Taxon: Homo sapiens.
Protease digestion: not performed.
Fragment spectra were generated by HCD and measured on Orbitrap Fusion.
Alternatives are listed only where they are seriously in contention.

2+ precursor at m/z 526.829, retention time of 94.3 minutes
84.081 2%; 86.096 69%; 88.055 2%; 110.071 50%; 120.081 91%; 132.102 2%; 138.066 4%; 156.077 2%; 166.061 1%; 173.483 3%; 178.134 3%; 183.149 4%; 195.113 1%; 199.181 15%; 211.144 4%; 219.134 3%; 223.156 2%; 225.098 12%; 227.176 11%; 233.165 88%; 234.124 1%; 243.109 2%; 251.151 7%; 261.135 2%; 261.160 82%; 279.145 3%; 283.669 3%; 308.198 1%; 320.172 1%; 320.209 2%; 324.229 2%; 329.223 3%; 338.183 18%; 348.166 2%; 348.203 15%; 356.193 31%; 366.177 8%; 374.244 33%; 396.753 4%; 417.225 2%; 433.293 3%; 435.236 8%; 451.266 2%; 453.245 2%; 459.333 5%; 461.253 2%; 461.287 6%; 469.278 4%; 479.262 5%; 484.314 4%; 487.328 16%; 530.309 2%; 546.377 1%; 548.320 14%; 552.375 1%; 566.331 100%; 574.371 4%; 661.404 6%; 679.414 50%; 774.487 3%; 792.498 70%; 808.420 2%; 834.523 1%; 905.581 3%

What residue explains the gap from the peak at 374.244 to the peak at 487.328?
Spacing 113.084 -> leucine or isoleucine (L/I), residue mass 113.084.

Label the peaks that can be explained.
132.10	y1
219.13	y2
356.19	y3
469.28	y4
566.33	y5
283.67	y5(2+)
679.41	y6
792.50	y7
396.75	y7(2+)
905.58	y8
261.16	b2
374.24	b3
487.33	b4
834.52	b7
338.18	y3-H2O
451.27	y4-H2O
548.32	y5-H2O
661.40	y6-H2O
774.49	y7-H2O
233.17	a2
459.33	a4
183.15	internal-IP-CO
199.18	internal-LI-CO
211.14	internal-IP
223.16	internal-LH-CO
225.10	internal-HS
227.18	internal-LI
251.15	internal-LH
324.23	internal-IIP
348.20	internal-PLH
435.24	internal-PLHS
461.29	internal-IPLH
86.10	imm. L/I
110.07	imm. H
120.08	imm. F

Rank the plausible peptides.
1. FLIIPLHSL: 0.99